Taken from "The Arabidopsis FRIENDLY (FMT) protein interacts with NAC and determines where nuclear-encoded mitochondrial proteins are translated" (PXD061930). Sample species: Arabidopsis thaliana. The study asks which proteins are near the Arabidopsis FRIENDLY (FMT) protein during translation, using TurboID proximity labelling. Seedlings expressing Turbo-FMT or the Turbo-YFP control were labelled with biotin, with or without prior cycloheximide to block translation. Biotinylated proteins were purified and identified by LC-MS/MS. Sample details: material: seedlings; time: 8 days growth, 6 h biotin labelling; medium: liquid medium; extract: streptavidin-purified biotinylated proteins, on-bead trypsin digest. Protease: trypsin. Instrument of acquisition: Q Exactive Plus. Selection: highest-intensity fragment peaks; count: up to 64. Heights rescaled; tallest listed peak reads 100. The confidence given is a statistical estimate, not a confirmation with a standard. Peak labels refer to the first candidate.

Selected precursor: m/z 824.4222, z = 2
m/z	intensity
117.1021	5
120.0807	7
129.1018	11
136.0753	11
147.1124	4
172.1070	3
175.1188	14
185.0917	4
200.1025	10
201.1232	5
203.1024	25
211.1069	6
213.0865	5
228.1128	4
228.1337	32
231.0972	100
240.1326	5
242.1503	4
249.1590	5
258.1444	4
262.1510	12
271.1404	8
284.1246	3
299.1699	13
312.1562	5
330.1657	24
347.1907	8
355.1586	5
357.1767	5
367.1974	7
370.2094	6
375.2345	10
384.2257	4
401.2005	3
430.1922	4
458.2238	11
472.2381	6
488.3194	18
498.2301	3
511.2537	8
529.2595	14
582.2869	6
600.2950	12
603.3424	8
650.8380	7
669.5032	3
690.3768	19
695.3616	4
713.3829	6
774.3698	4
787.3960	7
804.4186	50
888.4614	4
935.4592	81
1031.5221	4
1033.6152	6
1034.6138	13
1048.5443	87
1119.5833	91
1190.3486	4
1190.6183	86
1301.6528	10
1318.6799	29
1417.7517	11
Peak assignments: internal QA-CO at 172.11 | y1 at 175.12 | internal QA at 200.10 | internal LS at 201.12 | a2 at 203.10 | b2-H2O at 213.09 | internal VQ at 228.13 | b2 at 231.10 | y2 at 262.15 | internal QAA at 271.14 | internal VQA at 299.17 | b3-H2O at 312.16 | b3 at 330.17 | internal EVQ at 357.18 | internal VQAA at 370.21 | y3 at 375.23 | internal QAAL at 384.23 | internal NSDL at 430.19 | b4 at 458.22 | y4 at 488.32 | b5-H2O at 511.25 | b5 at 529.26 | b6-H2O at 582.29 | b6 at 600.30 | y5 at 603.34 | y12-H2O 2+ at 650.84 | y6 at 690.38 | b7 at 713.38 | y7-NH3 at 787.40 | y7 at 804.42 | y8 at 935.46 | y9-NH3 at 1031.52 | y9 at 1048.54 | y10 at 1119.58 | y11 at 1190.62 | y12-NH3 at 1301.65 | y12 at 1318.68 | y13 at 1417.75
First choice: TEVQAALMNSDLLSR, almost certain, 99%
Molecular formula: C68H118N20O25S
Calculated monoisotopic mass: 1646.8298 Da
Mass error: +0.0 ppm
Share of listed intensity explained: 86%
Bonds covered: 13 of 14